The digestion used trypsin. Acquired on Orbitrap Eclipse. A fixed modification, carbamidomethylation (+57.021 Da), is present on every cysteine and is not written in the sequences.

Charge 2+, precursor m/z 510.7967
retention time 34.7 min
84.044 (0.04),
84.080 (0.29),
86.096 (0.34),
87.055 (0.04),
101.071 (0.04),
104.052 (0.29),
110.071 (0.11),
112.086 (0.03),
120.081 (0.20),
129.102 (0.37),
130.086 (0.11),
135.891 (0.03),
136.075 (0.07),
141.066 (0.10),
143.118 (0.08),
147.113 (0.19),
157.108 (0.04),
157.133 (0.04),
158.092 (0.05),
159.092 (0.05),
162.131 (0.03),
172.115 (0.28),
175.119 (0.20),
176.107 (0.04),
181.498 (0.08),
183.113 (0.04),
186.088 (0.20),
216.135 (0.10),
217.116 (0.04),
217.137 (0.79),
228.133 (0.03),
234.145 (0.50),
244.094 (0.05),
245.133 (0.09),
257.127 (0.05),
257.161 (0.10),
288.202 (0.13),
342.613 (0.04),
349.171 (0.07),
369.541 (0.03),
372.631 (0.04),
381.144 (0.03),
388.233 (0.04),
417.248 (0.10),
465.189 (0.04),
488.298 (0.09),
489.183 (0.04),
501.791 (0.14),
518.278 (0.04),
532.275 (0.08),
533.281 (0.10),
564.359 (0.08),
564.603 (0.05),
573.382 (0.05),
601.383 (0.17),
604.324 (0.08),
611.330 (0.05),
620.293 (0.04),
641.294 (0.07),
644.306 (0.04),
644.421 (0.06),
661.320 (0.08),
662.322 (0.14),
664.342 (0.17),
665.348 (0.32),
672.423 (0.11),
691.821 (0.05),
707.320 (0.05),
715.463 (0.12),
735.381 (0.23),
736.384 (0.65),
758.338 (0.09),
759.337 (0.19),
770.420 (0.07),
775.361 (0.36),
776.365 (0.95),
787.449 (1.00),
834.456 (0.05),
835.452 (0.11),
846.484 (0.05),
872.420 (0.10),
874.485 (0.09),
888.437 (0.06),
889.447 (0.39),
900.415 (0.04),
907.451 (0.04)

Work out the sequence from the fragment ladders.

Neutral precursor mass: 1019.579 Da, from m/z 510.7967 at charge 2+.

y ladder (C-terminus first), start = water + proton (19.018):
y1 147.113: +128.095 = K
y2 234.145: +87.032 = S
y3 349.171: +115.026 = D
y(n) 604.324: +255.153 = a gap that fits R + V (order open)
Intact peptide (MH+) less the final y ion: 416.26 = a stretch of undetermined residues

b series (read from the N-terminus; start 1.007, a proton):
b(n) 488.298: +487.291 = a stretch of undetermined residues
b(n) 601.383: +113.085 = L/I
b(n) 672.423: +71.040 = A
b(n) 787.449: +115.026 = D
b(n) 874.485: +87.036 = S
From the final b ion to the full peptide (MH+, water subtracted): 128.09 = K

b 488.298 plus y 604.324 differs from the neutral mass plus two protons by 71.03 = A

These singly charged ions give only part of the sequence: [416.26 Da]ALADSK. Leu and Ile weigh the same, so both are written L.

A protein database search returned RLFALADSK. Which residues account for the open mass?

RLF accounts for the 416.26 gap (calc. 416.254).
The peptide's calculated mass is 1019.576 Da.

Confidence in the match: 99%
Peak identities:
immonium K-NH3: 84.080
immonium L/I: 86.096
immonium R-NH3: 112.086
immonium F: 120.081
y1-H2O: 129.102
y1-NH3: 130.086
y1: 147.113
y2-H2O: 216.135
y2-NH3: 217.116
y2: 234.145
y3: 349.171
b4: 488.298
prec-H2O(2+): 501.791
b5: 601.383
y6: 604.324
a6: 644.421
b6: 672.423
b7-NH3: 770.420
b7: 787.449
y8-H2O: 846.484
b8: 874.485
Probable co-eluting peptide: GGAVAFENVR (2+, m/z 510.27): y1 175.119, b3 186.088, y3 388.233, y5 664.342, y6 735.381